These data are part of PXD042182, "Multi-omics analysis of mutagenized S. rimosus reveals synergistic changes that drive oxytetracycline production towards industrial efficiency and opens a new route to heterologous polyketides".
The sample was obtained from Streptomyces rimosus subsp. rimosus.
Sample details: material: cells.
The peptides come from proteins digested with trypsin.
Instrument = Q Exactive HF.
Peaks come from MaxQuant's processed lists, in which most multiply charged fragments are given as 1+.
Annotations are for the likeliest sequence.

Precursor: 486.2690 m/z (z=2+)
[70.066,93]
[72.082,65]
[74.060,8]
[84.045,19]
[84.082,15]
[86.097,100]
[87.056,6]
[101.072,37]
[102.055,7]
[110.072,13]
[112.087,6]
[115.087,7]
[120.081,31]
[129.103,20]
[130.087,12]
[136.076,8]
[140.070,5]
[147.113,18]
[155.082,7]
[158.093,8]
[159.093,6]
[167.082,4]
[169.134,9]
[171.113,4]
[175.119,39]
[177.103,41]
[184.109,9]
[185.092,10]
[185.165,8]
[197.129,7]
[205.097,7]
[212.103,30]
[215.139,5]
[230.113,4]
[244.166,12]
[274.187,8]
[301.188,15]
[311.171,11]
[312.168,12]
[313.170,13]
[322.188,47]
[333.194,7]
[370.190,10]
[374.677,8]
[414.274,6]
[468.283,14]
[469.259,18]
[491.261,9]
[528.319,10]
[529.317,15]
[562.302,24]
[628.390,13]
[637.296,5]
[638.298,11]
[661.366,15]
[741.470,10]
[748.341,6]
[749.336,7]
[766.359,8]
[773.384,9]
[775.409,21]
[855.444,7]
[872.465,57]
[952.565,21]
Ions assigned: {"y1": 147.11, "y2": 333.19, "y4": 491.26, "y5": 562.30, "y6": 661.37, "y7": 775.41, "y8": 872.47, "b2": 197.13, "b3": 311.17, "y1-H2O": 129.10, "y1-NH3": 130.09, "y8-NH3": 855.44, "a2": 169.13, "internal-AGT-H2O": 212.10, "internal-AGT": 230.11, "immonium P": 70.07, "immonium V": 72.08, "immonium T": 74.06, "immonium K-NH3": 84.08, "immonium N": 87.06, "immonium W": 159.09}
Best match: VPNVAGTWK
Estimated probability: 99%
Molecular formula: C45H70N12O12 | Error: -0.2 ppm | Explained intensity: 40% | Cleavages seen: 7 of 8 | Source protein: histidine kinase (barA1, A0ABY3YRU7) | Residues: 463-471 | Neutral mass: 970.523 Da | Residues whose order the peaks leave open: G6-T7